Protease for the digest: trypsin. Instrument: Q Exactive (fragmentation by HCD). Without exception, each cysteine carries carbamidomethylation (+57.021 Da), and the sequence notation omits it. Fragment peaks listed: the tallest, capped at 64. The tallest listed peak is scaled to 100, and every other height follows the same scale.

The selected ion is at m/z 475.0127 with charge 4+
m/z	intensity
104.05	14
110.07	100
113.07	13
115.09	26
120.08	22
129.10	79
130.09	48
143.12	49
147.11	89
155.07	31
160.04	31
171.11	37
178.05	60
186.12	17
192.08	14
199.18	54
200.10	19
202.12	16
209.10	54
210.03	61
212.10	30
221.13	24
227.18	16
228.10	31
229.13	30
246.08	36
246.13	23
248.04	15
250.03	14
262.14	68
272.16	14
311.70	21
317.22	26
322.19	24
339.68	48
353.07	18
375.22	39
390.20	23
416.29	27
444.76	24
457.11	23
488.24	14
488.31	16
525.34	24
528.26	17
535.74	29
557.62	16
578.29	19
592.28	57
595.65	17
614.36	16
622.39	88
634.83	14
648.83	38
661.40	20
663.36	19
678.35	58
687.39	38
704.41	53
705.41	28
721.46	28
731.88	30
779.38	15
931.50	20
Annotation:
- 147.11: y1 +K
- 262.14: y2 +D
- 375.22: y3 +I
- 488.31: y4 +I
- 931.50: y8
- 663.36: y12^2
- 731.88: y13^2 +H
- 557.62: y15^3 +AH
- 227.18: b2 +IL
- 390.20: b11^3
- 648.83: b12^2 +Q
- 129.10: y1-H2O
- 130.09: y1-NH3
- 199.18: a2
- 322.19: LAH internal
- 110.07: immonium H
Ranked matches:
- ILAHHGLSHSDQLIIDK (prob. 99%)
Modified residues: none
Chemical formula: C84H137N25O25
Bond coverage: 10 of 16
Precursor neutral mass: 1896.022 Da
Stretches of unproven order: A3-H4, G6-H9, S10-D11